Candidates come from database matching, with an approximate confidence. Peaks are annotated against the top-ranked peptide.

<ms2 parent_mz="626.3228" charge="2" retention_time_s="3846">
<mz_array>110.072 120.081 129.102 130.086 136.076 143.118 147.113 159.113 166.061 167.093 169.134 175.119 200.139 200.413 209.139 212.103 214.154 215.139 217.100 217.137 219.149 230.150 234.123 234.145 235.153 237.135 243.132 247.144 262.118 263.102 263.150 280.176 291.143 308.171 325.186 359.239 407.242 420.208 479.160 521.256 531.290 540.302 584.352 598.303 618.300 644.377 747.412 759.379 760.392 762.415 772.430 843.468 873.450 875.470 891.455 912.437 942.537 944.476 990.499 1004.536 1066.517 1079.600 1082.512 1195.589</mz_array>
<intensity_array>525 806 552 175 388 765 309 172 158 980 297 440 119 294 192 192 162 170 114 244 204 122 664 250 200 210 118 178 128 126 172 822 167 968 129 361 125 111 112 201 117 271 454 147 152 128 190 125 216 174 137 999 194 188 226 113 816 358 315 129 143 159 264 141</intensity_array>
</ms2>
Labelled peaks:
- y1 +K, 147.11
- y2 +S, 234.15
- y4 +GE, 420.21
- y5 +T, 521.26
- y8 +YFI, 944.48
- b2 +H(cam)I, 308.17
- b4 +YF, 618.30
- y1-H2O, 129.10
- y1-NH3, 130.09
- a1, 167.09
- a2, 280.18
- Imm-H, 110.07
- Imm-F, 120.08
- Imm-Y, 136.08
Candidate peptides:
  H(cam)IYFITGESK (0.55)
  (cam)-HIYFITGESK (0.10)
The site of the modification is ambiguous.
Measured neutral mass: 1250.631 Da

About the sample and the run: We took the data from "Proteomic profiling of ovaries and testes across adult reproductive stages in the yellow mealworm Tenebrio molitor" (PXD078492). The origin of the sample is Tenebrio molitor. Experimental condition: material: ovary; time: 1 days post-eclosion. The protease used was trypsin. Peptides were fragmented with HCD and the spectra were recorded on Q Exactive HF.